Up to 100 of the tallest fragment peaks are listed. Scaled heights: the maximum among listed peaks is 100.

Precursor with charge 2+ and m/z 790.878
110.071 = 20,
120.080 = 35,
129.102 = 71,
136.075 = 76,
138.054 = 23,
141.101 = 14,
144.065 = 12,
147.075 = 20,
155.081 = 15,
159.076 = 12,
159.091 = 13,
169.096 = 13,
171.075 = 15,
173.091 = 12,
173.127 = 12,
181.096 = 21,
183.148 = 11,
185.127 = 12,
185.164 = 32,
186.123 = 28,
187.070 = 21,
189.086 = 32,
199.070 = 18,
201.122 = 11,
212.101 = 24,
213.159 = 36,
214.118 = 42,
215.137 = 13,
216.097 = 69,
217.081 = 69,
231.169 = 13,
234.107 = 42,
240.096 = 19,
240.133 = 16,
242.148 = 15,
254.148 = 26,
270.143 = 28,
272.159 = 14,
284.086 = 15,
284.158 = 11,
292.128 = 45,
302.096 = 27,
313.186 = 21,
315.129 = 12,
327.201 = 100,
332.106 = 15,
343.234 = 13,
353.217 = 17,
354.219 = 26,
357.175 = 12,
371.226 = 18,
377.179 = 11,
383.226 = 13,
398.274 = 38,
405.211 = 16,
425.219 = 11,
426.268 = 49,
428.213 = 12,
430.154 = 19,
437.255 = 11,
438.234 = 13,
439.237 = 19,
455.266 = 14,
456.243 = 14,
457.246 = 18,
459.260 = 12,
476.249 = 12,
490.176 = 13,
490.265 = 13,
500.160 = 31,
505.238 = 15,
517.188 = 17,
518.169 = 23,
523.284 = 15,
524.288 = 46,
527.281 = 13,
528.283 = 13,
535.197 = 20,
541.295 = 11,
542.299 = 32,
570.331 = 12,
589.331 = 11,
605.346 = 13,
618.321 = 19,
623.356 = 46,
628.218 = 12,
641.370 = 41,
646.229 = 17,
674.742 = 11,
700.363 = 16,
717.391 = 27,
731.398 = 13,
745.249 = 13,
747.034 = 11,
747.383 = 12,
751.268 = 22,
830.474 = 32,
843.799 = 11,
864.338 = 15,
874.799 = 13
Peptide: IVNVYQISEDGEQS
Conf.: 0.99
Modifications: none
Matched intensity: 39%
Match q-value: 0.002
Protein: Fibronectin (FN1, P02751)
Protein's organism: Homo sapiens
Measured neutral mass: 1579.741 Da
Annotated peaks: 136.075 (Y immonium); 185.164 (a2); 213.159 (b2); 216.097 (y2-H2O); 217.081 (y2-NH3); 234.107 (y2); 284.086 (internal EDG-H2O); 302.096 (internal EDG); 313.186 (internal VNV); 315.129 (internal GEQ); 327.201 (b3); 332.106 (internal SED); 377.179 (internal NVY); 398.274 (a4); 405.211 (internal YQI); 426.268 (b4); 430.154 (internal DGEQ); 476.249 (internal VNVY); 505.238 (internal NVYQ); 517.188 (y5-H2O); 518.169 (y5-NH3); 535.197 (y5); 589.331 (b5); 646.229 (y6-H2O); 700.363 (b6-NH3); 717.391 (b6); 751.268 (y7); 830.474 (b7)

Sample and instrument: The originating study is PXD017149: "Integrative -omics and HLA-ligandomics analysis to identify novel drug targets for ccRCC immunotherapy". Taxonomy: Homo sapiens. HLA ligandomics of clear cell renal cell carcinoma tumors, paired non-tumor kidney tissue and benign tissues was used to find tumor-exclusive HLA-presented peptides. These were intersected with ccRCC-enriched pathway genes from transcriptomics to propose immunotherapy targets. HLA class I (W6/32) and class II (Tü39, L243) peptide complexes immunoaffinity purified from tissue; peptides analysed by reversed-phase nanoLC-MS/MS on LTQ Orbitrap, five technical replicates per sample; Proteome Discoverer search, unspecific cleavage, 5% FDR. Conditions of this sample: material: tumor tissue; clinical group: clear cell renal cell carcinoma; extract: HLA class II peptides (Tü39 and L243 immunoprecipitation). The peptides were analyzed without enzymatic digestion. Measured on LTQ Orbitrap (HCD).